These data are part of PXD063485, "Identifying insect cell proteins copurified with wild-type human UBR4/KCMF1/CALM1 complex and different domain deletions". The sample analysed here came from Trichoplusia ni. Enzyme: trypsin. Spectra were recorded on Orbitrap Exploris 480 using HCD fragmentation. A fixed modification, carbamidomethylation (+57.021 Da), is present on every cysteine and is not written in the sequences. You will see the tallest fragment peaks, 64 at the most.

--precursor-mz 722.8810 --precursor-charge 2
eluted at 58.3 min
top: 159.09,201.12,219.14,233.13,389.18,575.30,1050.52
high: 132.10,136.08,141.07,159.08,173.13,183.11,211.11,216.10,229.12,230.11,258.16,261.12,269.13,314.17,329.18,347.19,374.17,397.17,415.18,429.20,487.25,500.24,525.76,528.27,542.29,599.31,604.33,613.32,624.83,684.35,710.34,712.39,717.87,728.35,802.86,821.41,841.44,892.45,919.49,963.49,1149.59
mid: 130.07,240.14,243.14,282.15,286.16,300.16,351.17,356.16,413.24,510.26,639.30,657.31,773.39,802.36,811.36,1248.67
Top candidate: EVADIEALVGTQSL 99%
PTMs: none; Elemental formula: C62H105N15O24; Calculated monoisotopic mass: 1443.7457 Da; Intensity explained: 40%; Source protein: Xaa-Pro aminopeptidase 3 (LOC113494580, A0A7E5VKQ5); Position in protein: 494-507; Protein's organism: Trichoplusia ni; Observed mass: 1443.747 Da
Fragment matches:
y1: 132.10
y2: 219.14
y3: 347.19
y6: 604.33
b2: 229.12
b3: 300.16
b4: 415.18
b5: 528.27
b6: 657.31
b7: 728.35
b8: 841.44
y3-H2O: 329.18
y5-H2O: 487.25
b2-H2O: 211.11
b3-H2O: 282.15
b4-H2O: 397.17
b5-H2O: 510.26
b6-H2O: 639.30
b7-H2O: 710.34
a2: 201.12
int. IEA: 314.17
int. GTQS: 374.17
int. EALV: 413.24
int. ADIE: 429.20